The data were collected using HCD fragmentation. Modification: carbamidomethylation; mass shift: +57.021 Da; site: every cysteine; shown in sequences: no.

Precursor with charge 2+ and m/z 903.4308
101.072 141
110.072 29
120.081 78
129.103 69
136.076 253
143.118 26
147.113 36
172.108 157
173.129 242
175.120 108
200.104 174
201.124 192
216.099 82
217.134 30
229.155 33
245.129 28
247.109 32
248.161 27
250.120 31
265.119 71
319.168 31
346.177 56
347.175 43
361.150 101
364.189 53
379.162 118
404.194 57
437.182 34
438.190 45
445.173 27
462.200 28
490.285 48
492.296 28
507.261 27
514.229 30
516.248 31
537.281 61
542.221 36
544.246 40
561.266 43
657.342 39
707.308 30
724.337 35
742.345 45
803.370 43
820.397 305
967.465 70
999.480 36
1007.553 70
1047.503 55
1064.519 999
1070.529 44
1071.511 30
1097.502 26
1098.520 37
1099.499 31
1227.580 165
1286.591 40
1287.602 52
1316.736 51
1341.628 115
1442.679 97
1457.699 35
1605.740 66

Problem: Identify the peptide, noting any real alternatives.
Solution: TVYTNYPFPGETFNR 0.99

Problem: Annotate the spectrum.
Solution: 120.08 = imm F | 136.08 = imm Y | 173.13 = a2 | 175.12 = y1 | 201.12 = b2 | 216.10 = internal-TN | 217.13 = internal-PF-CO | 245.13 = internal-PF | 247.11 = internal-YT-H2O | 265.12 = internal-YT | 346.18 = b3-H2O | 361.15 = internal-YTN-H2O | 364.19 = b3 | 379.16 = internal-YTN | 537.28 = y4 | 561.27 = b5-H2O | 724.34 = b6-H2O | 742.35 = b6 | 803.37 = y13++ | 820.40 = y7 | 967.47 = y8 | 1047.50 = y9-NH3 | 1064.52 = y9 | 1227.58 = y10 | 1341.63 = y11 | 1442.68 = y12 | 1605.74 = y13

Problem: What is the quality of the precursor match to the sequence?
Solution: Using the theoretical m/z of 903.4283, one obtains an error of +2.8 ppm.